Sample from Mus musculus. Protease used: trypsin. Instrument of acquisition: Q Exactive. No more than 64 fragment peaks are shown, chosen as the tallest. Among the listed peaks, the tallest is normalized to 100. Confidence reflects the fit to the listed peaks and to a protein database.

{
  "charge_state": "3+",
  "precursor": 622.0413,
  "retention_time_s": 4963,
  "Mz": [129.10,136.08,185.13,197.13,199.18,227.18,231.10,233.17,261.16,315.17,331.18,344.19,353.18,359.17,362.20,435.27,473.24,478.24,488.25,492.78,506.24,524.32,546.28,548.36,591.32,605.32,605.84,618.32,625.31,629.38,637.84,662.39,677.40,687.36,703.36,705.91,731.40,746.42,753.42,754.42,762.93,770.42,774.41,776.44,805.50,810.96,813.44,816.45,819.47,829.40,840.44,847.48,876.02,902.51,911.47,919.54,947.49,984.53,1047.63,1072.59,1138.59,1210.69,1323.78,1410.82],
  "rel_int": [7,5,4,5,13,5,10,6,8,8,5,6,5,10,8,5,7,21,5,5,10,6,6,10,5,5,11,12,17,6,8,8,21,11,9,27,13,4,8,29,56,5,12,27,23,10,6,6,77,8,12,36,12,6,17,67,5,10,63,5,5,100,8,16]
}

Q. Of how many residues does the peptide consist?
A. 15 amino acid residues.

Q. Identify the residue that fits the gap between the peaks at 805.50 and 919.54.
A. The gap is 114.04, which matches asparagine (N), residue mass 114.04.

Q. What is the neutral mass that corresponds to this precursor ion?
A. Result 1863.102 Da; calc: (m/z − 1.00728) × 3.

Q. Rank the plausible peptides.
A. LIINSLYKNKEIFLR 0.99

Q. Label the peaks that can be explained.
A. 136.08 imm Y; 199.18 a2; 227.18 b2; 233.17 internal-IF-CO; 261.16 internal-IF; 315.17 internal-INS; 435.27 y3; 524.32 y8^2+; 548.36 y4; 662.39 y10^2+; 677.40 y5; 705.91 y11^2+; 754.42 y12-NH3^2+; 762.93 y12^2+; 805.50 y6; 810.96 y13-NH3^2+; 819.47 y13^2+; 876.02 y14^2+; 902.51 y7-NH3; 919.54 y7; 1047.63 y8; 1210.69 y9; 1323.78 y10; 1410.82 y11